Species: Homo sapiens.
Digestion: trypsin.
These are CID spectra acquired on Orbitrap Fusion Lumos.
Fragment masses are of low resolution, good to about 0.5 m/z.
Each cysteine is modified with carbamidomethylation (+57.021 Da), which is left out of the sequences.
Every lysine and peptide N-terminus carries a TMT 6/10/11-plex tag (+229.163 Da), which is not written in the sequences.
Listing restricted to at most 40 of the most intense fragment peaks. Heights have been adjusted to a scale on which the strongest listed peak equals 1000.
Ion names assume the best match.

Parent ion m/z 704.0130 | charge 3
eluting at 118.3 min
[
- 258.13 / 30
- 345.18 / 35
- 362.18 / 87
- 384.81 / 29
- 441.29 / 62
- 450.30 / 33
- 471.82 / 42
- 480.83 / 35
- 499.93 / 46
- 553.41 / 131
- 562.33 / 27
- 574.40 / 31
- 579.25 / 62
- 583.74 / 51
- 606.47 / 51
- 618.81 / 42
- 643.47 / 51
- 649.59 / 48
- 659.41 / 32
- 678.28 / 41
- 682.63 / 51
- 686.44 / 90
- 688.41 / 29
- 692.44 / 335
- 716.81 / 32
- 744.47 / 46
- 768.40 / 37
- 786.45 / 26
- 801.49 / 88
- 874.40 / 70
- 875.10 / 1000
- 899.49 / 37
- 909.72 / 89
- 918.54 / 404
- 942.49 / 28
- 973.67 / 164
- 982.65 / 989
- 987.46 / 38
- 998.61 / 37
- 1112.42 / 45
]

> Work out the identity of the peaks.
y3 (362.18) | y7 (874.40) | y8 (987.46) | b4 (659.41) | b8++ (562.33) | b9++ (618.81) | b11++ (744.47) | b12++ (801.49) | b13++ (875.10) | b14++ (918.54) | b15++ (982.65) | y2-NH3 (258.13) | y3-NH3 (345.18) | b7-H2O (942.49) | b8-H2O++ (553.41) | b14-H2O++ (909.72) | b15-H2O++ (973.67)

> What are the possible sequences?
NLAMEATYINHNFSQQ - 99%

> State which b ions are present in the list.
b4, b8, b9, b11, b12, b13, b14 and b15.